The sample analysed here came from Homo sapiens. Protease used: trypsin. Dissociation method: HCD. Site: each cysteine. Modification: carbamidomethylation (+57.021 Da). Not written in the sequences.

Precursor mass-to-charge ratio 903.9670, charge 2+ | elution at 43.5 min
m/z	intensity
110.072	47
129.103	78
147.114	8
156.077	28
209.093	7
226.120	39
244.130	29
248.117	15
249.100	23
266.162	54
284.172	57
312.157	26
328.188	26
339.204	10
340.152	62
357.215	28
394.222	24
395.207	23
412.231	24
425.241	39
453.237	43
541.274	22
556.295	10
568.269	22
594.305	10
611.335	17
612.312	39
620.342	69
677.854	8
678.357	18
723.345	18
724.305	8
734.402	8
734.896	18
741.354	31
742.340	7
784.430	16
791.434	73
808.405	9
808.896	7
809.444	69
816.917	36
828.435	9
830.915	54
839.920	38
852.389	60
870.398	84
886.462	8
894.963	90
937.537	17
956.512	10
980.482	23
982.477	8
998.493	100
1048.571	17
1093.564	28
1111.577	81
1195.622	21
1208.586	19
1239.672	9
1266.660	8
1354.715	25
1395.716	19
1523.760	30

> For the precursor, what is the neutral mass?
(m/z − 1.00728) × 2 = 1805.919 Da.

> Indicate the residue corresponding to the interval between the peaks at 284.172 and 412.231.
The match is glutamine (Q): gap 128.059, residue mass 128.059.

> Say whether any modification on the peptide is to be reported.
Yes, cyclisation to pyroglutamate on the N-terminus.

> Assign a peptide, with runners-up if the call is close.
1. (-17.03)-QEVIDKLKEEAEQHK 0.99

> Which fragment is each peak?
147.114 = y1, 284.172 = y2, 412.231 = y3, 541.274 = y4, 612.312 = y5, 741.354 = y6, 870.398 = y7, 998.493 = y8, 1111.577 = y9, 556.295 = y9++, 1239.672 = y10, 620.342 = y10++, 1354.715 = y11, 677.854 = y11++, 734.402 = y12++, 340.152 = b3, 453.237 = b4, 568.269 = b5, 809.444 = b7, 937.537 = b8, 1195.622 = b10, 1266.660 = b11, 1395.716 = b12, 1523.760 = b13, 830.915 = b14++, 129.103 = y1-H2O, 266.162 = y2-H2O, 394.222 = y3-H2O, 395.207 = y3-NH3, 594.305 = y5-H2O, 723.345 = y6-H2O, 852.389 = y7-H2O, 980.482 = y8-H2O, 1093.564 = y9-H2O, 611.335 = y10-H2O++, 791.434 = b7-H2O, 1048.571 = b9-H2O, 312.157 = a3, 425.241 = a4, 894.963 = p-H2O++, 244.130 = DK internal, 328.188 = VID internal, 357.215 = IDK internal, 110.072 = H immonium

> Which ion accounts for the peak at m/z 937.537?
m/z 937.537 represents b8, namely the first 8 residues (QEVIDKLK), charge 1+.

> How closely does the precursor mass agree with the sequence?
Theoretical m/z 903.9652; mass error +1.9 ppm.

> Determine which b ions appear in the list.
b3, b4, b5, b7, b8, b10, b11, b12, b13 and b14.

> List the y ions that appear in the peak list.
y1, y2, y3, y4, y5, y6, y7, y8, y9, y10, y11 and y12.